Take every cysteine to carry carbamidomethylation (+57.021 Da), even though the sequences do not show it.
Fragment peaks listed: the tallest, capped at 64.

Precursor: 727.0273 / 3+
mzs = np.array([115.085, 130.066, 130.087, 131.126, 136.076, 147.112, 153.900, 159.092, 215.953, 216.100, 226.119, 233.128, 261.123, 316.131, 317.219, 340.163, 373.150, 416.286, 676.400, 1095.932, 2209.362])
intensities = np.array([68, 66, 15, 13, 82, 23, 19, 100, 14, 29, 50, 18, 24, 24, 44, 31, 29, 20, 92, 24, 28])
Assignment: WEGWYTNPQNINPYVGLK
Assignment confidence: 90%
Calculated mass: 2178.0534 Da | Backbone bonds with an ion: 6 of 17 | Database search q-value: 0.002 | Protein: Solute-binding protein family 5 domain-containing protein (HMPREF9195_01266, A0AA87NS15) | Residues the ladder does not order: W1-E2, W4-N12, P13-Y14, G16-L17
Fragment assignments:
* 130.087 = y1-NH3
* 136.076 = immonium Y
* 147.112 = y1
* 159.092 = immonium W
* 226.119 = int. PQ
* 233.128 = int. PY-CO
* 261.123 = int. PY
* 316.131 = b2
* 317.219 = y3
* 340.163 = int. NPQ
* 373.150 = b3
* 416.286 = y4
* 676.400 = y6

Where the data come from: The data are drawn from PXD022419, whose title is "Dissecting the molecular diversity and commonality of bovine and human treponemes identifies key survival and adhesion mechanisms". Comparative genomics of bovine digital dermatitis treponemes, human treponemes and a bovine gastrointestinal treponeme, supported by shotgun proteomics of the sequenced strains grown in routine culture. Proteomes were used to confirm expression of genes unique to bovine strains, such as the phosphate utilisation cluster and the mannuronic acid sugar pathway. Conditions of this sample: material: cell pellet. Peptides were produced with trypsin as the protease. The experiment used Q Exactive as its mass spectrometer.